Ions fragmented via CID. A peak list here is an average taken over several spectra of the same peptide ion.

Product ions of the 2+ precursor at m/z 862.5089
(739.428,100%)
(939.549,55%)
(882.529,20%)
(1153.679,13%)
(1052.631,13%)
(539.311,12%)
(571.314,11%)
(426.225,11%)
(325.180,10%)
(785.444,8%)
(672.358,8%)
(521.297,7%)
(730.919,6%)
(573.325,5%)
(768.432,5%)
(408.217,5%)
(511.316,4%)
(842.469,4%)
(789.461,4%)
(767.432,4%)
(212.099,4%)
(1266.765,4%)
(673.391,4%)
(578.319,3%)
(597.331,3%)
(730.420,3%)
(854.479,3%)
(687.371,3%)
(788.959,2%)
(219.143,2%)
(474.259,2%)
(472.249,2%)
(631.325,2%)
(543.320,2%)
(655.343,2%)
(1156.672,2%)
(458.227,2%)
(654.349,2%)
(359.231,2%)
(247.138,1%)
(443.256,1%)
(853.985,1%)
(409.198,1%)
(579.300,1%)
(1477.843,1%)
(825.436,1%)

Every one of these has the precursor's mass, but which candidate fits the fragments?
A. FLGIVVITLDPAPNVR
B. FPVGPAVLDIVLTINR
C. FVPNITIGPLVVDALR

Option C: FVPNITIGPLVVDALR. Tally of matched b and y ions: 1 for A, 1 for B and 15 for C.

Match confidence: confident
Fragment ions: 359.231 -> y3; 474.259 -> y4; 573.325 -> y5; 882.529 -> y8; 1153.679 -> y11; 1266.765 -> y12; 1477.843 -> y14; 739.428 -> y14²⁺; 788.959 -> y15²⁺; 247.138 -> b2; 458.227 -> b4; 571.314 -> b5; 672.358 -> b6; 785.444 -> b7; 842.469 -> b8; 730.420 -> y14-H2O²⁺; 730.919 -> y14-NH3²⁺; 654.349 -> b6-H2O; 655.343 -> b6-NH3; 767.432 -> b7-H2O; 768.432 -> b7-NH3; 825.436 -> b8-NH3; 219.143 -> a2; 543.320 -> a5; 853.985 -> parent-NH3²⁺; 212.099 -> internal PN; 325.180 -> internal PNI; 426.225 -> internal PNIT; 539.311 -> internal PNITI; 789.461 -> y15²⁺+i; 854.479 -> parent-NH3²⁺+i